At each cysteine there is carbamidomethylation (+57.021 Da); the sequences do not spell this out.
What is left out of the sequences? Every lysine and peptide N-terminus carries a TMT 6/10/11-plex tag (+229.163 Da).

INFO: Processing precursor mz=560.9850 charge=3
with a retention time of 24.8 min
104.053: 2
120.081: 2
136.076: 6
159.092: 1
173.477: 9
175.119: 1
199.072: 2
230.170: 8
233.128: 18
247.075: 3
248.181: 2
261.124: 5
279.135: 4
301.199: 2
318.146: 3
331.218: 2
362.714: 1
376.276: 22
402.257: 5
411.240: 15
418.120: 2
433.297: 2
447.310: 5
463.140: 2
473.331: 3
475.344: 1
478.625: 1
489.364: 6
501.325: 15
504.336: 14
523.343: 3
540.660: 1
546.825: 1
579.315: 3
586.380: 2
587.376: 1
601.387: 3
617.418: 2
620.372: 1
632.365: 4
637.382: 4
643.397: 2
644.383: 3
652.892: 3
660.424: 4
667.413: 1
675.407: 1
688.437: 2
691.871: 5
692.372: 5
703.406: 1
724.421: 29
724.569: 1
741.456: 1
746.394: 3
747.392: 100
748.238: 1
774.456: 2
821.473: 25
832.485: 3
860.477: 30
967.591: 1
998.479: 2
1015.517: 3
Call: TAVMDIPYGGAK (confidence 99%)
Theoretical neutral mass: 1679.9322 Da; Share of listed intensity explained: 76%; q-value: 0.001; Protein match: Glutamate dehydrogenase (CHLRE_05g232150v5, A0A2K3DS23); Taxon: Chlamydomonas reinhardtii; Residues the ladder does not order: Y8-G9
Fragment annotation:
104.053: 2 imm. M
120.081: 2 ?
136.076: 6 imm. Y
159.092: 1 ?
173.477: 9 ?
175.119: 1 ?
199.072: 2 ?
230.170: 8 intact tag
233.128: 18 internal PY-CO
247.075: 3 internal MD
248.181: 2 ?
261.124: 5 internal PY
279.135: 4 ?
301.199: 2 ?
318.146: 3 internal PYG
331.218: 2 b1
362.714: 1 y5(2+)
376.276: 22 y1
402.257: 5 b2
411.240: 15 y6(2+)
418.120: 2 ?
433.297: 2 ?
447.310: 5 y2
463.140: 2 ?
473.331: 3 a3
475.344: 1 ?
478.625: 1 ?
489.364: 6 ?
501.325: 15 b3
504.336: 14 y3
523.343: 3 ?
540.660: 1 ?
546.825: 1 ?
579.315: 3 ?
586.380: 2 ?
587.376: 1 ?
601.387: 3 ?
617.418: 2 ?
620.372: 1 ?
632.365: 4 b4
637.382: 4 ?
643.397: 2 ?
644.383: 3 ?
652.892: 3 ?
660.424: 4 ?
667.413: 1 ?
675.407: 1 ?
688.437: 2 ?
691.871: 5 ?
692.372: 5 ?
703.406: 1 ?
724.421: 29 y5
724.569: 1 ?
741.456: 1 ?
746.394: 3 ?
747.392: 100 b5
748.238: 1 ?
774.456: 2 ?
821.473: 25 y6
832.485: 3 a6
860.477: 30 b6
967.591: 1 ?
998.479: 2 ?
1015.517: 3 ?

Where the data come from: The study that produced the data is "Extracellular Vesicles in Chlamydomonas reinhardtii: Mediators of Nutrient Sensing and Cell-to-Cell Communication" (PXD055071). Derived from Chlamydomonas reinhardtii. The sample: material: extracellular vesicles from culture medium. The digesting enzyme was trypsin. Mass spectrometer: Orbitrap Fusion. Fragmentation method: HCD.